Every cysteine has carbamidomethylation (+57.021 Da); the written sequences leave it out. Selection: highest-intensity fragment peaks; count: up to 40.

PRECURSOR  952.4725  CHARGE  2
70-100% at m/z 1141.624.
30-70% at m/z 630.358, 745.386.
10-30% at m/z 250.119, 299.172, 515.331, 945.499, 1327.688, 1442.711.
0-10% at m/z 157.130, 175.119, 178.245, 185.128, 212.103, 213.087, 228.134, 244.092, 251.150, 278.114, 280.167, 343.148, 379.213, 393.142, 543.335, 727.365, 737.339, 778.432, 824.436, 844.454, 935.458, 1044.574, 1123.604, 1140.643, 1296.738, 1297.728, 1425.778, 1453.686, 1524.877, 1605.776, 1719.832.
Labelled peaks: 175.119 y1 +R, 515.331 y4 +QVI, 630.358 y5 +D, 745.386 y6 +N(deam), 844.454 y7 +V, 945.499 y8 +T, 1044.574 y9 +V, 1141.624 y10 +P, 1327.688 y12 +GE, 1442.711 y13 +D, 1605.776 y14 +Y, 1719.832 y15 +N, 185.128 b2 +AI, 299.172 b3 +N, 1123.604 y10-H2O, 228.134 int(IN), 244.092 int(DQ), 250.119 int(NY-CO), 278.114 int(NY), 393.142 int(NYD)
First choice: AINYDGEPVTVN(deam)DQVIR
Assignment confidence: near certain
Not ruled out: none
Modified residues: deamidation on N12 | Mass error: -1.0 ppm | Share of listed intensity explained: 79% | Cleavages seen: 12 of 16 | Measured neutral mass: 1902.930 Da

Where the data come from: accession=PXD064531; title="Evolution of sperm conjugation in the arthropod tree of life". Recorded for this sample: organism: Cuerna striata; material: spermatostyles (pooled from several males); extract: SDS-PAGE gel slice, in-gel tryptic digest; fraction: gel slice 3. enzyme=trypsin. MS instrument: Orbitrap Fusion Lumos.